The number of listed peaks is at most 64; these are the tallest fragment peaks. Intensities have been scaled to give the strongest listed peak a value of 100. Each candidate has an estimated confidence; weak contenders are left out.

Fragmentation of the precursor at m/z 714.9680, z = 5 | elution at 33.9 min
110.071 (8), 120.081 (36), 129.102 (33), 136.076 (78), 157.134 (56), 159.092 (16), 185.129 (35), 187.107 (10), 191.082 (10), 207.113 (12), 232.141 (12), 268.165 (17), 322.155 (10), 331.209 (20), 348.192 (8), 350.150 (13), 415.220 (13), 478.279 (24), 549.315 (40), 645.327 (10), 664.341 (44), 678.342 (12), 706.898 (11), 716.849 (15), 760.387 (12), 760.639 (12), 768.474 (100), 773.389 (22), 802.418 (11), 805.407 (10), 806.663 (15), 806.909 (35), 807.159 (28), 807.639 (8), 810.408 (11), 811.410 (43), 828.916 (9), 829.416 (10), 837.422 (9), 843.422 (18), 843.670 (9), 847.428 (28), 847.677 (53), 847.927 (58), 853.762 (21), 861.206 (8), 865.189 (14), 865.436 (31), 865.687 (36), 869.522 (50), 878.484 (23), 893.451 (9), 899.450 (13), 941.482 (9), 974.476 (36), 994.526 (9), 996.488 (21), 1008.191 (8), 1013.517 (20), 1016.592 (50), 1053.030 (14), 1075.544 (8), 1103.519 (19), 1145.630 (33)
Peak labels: y2 (232.141), y3 (331.209), y4 (478.279), y5 (549.315), y6 (664.341), y7 (811.410), y8 (974.476), y9 (1103.519), y12 2+ (716.849), y13 2+ (773.389), y14 2+ (837.422), y17 2+ (996.488), y18 2+ (1053.030), y22 3+ (853.762), y23 3+ (899.450), b2 (185.129), b3 (348.192), b17 2+ (1013.517), b8-H2O (994.526), a2 (157.134), precursor 4+ (893.451), internal YW-CO (322.155), internal YW (350.150), imm(H) (110.071), imm(F) (120.081), imm(Y) (136.076), imm(W) (159.092)
Matches:
* LAYWNVKHPDNKIGNFQLSNKEYFDAFVGR: 99%
Modifications: none; Chemical formula: C166H240N44O45; Mass error: +5.4 ppm; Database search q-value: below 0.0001; Protein match: Enterotoxin (Amuc_0216, B2UMB0); Order not shown by the fragments: L1-A2, W4-K7, P9-K12, G14-F16, S19-K21, G29-R30

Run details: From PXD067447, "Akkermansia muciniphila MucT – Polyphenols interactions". The sample was sourced from Akkermansia muciniphila ATCC BAA-835. The sample: strain: MucT (ATCC BAA-835); material: cells; medium: basal medium; treatment: vehicle control; time: 12 h. Enzyme: trypsin. Instrument and fragmentation method: Orbitrap Exploris 480, HCD.